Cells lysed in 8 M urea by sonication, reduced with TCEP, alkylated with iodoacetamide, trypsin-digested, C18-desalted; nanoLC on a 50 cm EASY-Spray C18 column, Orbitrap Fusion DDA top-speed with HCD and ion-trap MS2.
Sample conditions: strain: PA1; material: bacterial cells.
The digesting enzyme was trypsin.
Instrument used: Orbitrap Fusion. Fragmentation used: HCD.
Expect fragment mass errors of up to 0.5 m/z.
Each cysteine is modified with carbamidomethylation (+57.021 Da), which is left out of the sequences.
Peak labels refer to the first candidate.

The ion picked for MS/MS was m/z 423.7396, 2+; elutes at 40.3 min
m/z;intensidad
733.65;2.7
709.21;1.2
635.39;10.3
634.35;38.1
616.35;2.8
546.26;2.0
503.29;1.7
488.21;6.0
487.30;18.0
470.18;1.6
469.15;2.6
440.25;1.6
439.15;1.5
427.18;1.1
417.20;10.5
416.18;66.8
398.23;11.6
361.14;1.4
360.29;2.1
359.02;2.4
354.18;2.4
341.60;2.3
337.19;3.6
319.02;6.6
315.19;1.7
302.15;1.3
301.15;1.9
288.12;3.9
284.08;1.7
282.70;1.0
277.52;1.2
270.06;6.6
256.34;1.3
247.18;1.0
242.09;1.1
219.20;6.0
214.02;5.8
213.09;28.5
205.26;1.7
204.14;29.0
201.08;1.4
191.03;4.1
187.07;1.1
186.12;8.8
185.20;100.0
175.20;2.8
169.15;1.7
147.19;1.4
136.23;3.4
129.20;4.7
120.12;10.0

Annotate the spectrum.
mz,ion
204.14,y(2) +GK
416.18,y(4) +PD
487.30,y(5) +A
634.35,y(6) +F
213.09,b(2) +LV
360.29,b(3) +F
129.20,y(1)-H2O
398.23,y(4)-H2O
469.15,y(5)-H2O
616.35,y(6)-H2O
185.20,a(2)
120.12,imm. F
417.20,y(4) iso1
488.21,y(5) iso1
635.39,y(6) iso1

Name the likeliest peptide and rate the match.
{"LVFAPDGK": "confident"}

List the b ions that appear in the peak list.
b2 and b3.

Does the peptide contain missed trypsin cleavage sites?
It has none.

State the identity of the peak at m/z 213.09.
At m/z 213.09 the ion is b(2), which denotes the first 2 residues (LV), charge 1+.

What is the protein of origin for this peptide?
PQQ-dependent aldose sugar dehydrogenase (Asd), signal peptide (yliI, A0A1P8QND1), residues 209 to 216 (shared; other genes: 2).